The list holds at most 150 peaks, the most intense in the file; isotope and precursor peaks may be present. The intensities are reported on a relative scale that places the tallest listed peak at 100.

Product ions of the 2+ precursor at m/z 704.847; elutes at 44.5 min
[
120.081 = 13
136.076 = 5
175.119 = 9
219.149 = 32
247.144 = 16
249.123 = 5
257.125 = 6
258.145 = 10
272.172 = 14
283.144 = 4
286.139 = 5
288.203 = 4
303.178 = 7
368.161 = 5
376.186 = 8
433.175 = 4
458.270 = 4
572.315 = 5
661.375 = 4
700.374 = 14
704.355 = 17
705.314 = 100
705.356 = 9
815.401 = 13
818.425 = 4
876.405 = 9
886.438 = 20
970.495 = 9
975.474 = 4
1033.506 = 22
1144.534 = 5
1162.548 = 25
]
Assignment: FVEFADQNSVPR
Certainty: confident
Modified residues: none | Chemical formula: C63H93N17O20 | Monoisotopic mass: 1407.6783 Da | Matched intensity: 49% | Protein's organism: Homo sapiens
Ions assigned:
F immonium: 120.08
y(1): 175.12
a(2): 219.15
b(2): 247.14
y(2): 272.17
b(3): 376.19
y(4): 458.27
y(5): 572.32
y(6): 700.37
y(7): 815.40
y(8): 886.44
y(9): 1033.51
y(10)-H2O: 1144.53
y(10): 1162.55

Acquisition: The biological source of the sample is Homo sapiens. Fragmentation: HCD.